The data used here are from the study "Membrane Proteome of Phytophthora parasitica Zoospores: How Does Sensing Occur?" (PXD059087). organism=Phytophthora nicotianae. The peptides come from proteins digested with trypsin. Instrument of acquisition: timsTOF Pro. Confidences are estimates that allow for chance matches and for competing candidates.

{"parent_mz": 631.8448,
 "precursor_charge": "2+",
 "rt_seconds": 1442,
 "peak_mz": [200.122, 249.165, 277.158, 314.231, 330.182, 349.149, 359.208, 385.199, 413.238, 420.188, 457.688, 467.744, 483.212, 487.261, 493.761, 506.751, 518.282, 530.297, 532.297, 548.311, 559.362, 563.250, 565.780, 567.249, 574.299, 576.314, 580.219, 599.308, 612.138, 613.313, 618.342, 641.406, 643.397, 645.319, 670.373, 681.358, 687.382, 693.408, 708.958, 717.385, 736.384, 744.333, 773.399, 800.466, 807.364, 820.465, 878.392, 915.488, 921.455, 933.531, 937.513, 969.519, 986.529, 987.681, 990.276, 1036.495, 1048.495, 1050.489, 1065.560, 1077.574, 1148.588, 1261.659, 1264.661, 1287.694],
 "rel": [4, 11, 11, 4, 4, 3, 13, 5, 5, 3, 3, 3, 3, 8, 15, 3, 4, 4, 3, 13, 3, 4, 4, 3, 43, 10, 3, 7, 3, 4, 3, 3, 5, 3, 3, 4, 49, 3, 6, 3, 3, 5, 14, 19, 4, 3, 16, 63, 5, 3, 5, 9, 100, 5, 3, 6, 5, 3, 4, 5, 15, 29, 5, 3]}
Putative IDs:
1) LYAN(deam)LISQPSR, firm, 99%
Modified residues: deamidation on N4 | Intensity explained: 59% | Cleavages seen: 7 of 10
Interpreted peaks:
mz,ion
359.208,y3
487.261,y4
574.299,y5
687.382,y6
800.466,y7
915.488,y8
986.529,y9
493.761,y9^2+
277.158,b2
576.314,b5
969.519,y9-NH3
330.182,b3-H2O
548.311,a5
413.238,internal AN(deam)LI